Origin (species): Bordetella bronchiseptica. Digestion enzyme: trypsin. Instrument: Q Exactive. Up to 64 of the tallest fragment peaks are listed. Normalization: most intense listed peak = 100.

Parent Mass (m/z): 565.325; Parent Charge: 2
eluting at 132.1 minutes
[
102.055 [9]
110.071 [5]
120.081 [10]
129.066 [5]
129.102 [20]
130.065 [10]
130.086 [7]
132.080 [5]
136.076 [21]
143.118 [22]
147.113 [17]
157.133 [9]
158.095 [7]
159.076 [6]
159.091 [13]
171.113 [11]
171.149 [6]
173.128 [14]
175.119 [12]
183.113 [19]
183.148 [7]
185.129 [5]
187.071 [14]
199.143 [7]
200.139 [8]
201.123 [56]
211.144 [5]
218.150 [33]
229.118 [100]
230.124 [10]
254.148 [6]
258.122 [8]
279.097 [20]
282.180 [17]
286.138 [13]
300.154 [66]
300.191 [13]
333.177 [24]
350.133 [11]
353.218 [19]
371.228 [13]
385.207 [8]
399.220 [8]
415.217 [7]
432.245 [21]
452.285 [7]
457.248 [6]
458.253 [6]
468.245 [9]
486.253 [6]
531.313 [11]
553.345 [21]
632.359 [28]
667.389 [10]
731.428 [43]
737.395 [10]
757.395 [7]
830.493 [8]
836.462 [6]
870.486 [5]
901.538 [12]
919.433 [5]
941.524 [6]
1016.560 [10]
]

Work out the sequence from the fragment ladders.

Precursor: m/z 565.325; charge: 2+; neutral mass: 1128.635 Da.

y series, read from the C-terminus, beginning at water plus a proton (19.018):
y1 147.113: +128.095 = K
y2 218.150: +71.037 = A
y3 333.177: +115.027 = D
y4 432.245: +99.068 = V
y5 531.313: +99.068 = V
y6 632.359: +101.046 = T
y7 731.428: +99.069 = V
y8 830.493: +99.065 = V
y9 901.538: +71.045 = A
y10 1016.560: +115.022 = D
Last y ion to whole peptide (MH+): 113.08 = L/I

Stepping through the b ions from the N-terminus, beginning from a proton (1.007):
b2 229.118: +228.111 = a gap that could be D + L/I, or E + V, or M + P
b3 300.154: +71.036 = A
b4 399.220: +99.066 = V

The matching sequence is LDAVVTVVDAK, which has a calculated mass of 1128.639 Da. Note that the steps do not separate L from I.

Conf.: firm
Marked peaks:
y1 +K: 147.113
y2 +A: 218.150
y3 +D: 333.177
y4 +V: 432.245
y5 +V: 531.313
y6 +T: 632.359
y7 +V: 731.428
y8 +V: 830.493
y9 +A: 901.538
y10 +D: 1016.560
b2 +LD: 229.118
b3 +A: 300.154
b4 +V: 399.220
y1-H2O: 129.102
y1-NH3: 130.086
y2-H2O: 200.139
y4-NH3: 415.217
a2: 201.123
a4: 371.228
AV-CO internal: 143.118
DA-CO internal: 159.076
AV internal: 171.113
VV-CO internal: 171.149
DA internal: 187.071
VV internal: 199.143
VVT-H2O internal: 282.180
DAV internal: 286.138
VVT internal: 300.191
DAVV internal: 385.207
b2 isotope: 230.124